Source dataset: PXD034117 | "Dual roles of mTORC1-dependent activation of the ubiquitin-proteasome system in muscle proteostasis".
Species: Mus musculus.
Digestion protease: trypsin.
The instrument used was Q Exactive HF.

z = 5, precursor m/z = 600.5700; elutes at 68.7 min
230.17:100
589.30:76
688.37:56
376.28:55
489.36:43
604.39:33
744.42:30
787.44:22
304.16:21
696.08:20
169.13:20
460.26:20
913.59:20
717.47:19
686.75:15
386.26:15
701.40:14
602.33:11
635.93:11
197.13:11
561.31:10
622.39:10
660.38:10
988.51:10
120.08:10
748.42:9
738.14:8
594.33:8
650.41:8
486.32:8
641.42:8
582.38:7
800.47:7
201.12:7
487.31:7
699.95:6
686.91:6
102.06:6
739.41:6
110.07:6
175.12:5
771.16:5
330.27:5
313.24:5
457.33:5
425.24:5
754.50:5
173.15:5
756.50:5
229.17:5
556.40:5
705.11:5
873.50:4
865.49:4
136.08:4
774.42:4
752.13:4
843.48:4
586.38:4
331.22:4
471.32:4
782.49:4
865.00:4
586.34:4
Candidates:
1. [TMT6plex]-TEEVVVK[TMT6plex]EDLQK[TMT6plex]PVLDLK[TMT6plex] [99%]
Modified residues: a TMT 6/10/11-plex tag on the N-terminus, a TMT 6/10/11-plex tag on K7, a TMT 6/10/11-plex tag on K12 and a TMT 6/10/11-plex tag on K18; Monoisotopic mass: 2997.8137 Da; Precursor error: -0.0 ppm; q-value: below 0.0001; Protein: Titin (Ttn, A2ASS6); Protein's organism: Mus musculus; Precursor neutral mass: 2997.814 Da; Order taken from the database: P13-V14
Peak assignments: 376.28 -> y1 | 489.36 -> y2 | 604.39 -> y3 | 717.47 -> y4 | 913.59 -> y6 | 635.93 -> y7²⁺ | 699.95 -> y8²⁺ | 756.50 -> y9²⁺ | 705.11 -> y12³⁺ | 738.14 -> y13³⁺ | 771.16 -> y14³⁺ | 331.22 -> b1 | 460.26 -> b2 | 589.30 -> b3 | 688.37 -> b4 | 787.44 -> b5 | 622.39 -> b7²⁺ | 686.91 -> b8²⁺ | 744.42 -> b9²⁺ | 865.00 -> b11²⁺ | 696.08 -> b12³⁺ | 561.31 -> a3 | 660.38 -> a4 | 169.13 -> internal PV-CO | 197.13 -> internal PV | 425.24 -> internal PVLD | 457.33 -> internal VK[TMT6plex] | 486.32 -> internal QK[TMT6plex] | 487.31 -> internal K[TMT6plex]E | 556.40 -> internal VVK[TMT6plex] | 602.33 -> internal K[TMT6plex]ED | 701.40 -> internal VK[TMT6plex]ED | 102.06 -> E immonium | 230.17 -> whole tag | 865.49 -> b11²⁺ M+1